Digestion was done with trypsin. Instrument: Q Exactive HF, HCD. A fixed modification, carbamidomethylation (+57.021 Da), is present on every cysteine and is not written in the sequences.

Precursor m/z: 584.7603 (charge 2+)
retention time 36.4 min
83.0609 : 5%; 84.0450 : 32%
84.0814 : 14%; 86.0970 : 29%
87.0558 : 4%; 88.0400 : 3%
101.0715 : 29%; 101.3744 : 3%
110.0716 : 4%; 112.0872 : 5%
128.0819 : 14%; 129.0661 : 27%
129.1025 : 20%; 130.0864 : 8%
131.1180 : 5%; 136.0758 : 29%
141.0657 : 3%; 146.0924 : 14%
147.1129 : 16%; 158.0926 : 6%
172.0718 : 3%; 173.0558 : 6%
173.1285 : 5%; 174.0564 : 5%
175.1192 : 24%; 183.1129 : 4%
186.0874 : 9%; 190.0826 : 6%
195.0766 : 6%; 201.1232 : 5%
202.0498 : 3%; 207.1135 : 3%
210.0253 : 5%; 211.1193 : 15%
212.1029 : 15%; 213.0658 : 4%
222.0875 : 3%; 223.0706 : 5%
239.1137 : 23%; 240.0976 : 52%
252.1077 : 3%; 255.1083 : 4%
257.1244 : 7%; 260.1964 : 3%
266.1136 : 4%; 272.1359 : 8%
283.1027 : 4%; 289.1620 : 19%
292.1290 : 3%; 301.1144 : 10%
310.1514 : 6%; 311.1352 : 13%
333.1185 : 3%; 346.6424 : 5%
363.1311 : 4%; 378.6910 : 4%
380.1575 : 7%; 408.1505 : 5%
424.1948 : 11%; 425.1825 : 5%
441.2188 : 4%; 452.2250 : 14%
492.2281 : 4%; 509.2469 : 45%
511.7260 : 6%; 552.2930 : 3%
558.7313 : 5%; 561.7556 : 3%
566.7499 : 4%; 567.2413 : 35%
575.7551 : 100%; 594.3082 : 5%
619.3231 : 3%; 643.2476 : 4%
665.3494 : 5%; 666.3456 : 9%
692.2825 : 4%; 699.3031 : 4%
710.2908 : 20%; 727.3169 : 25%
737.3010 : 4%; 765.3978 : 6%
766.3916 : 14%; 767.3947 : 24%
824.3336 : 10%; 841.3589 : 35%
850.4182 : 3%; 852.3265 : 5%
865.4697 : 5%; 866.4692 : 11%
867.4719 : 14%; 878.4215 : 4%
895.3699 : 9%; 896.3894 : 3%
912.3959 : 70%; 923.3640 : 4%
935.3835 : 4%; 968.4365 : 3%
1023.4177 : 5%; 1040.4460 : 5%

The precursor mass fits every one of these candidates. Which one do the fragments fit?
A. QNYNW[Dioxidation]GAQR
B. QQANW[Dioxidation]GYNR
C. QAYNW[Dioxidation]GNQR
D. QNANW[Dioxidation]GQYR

B.

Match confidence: 0.90
Identified fragments: 84.0450 (immonium Q-NH3), 87.0558 (immonium N), 101.0715 (a1), 112.0872 (immonium R-NH3), 136.0758 (immonium Y), 158.0926 (y1-NH3), 175.1192 (y1), 186.0874 (AN internal), 239.1137 (b2-H2O), 240.0976 (b2-NH3), 257.1244 (b2), 272.1359 (y2-NH3), 289.1620 (y2), 310.1514 (b3-H2O), 311.1352 (b3-NH3), 333.1185 (NW[Dioxidation] internal), 424.1948 (b4-H2O), 425.1825 (b4-NH3), 452.2250 (y3), 509.2469 (y4), 575.7551 (precursor-H2O²⁺), 643.2476 (b5-NH3), 710.2908 (y5-NH3), 727.3169 (y5), 824.3336 (y6-NH3), 841.3589 (y6), 895.3699 (y7-NH3), 912.3959 (y7), 1040.4460 (y8)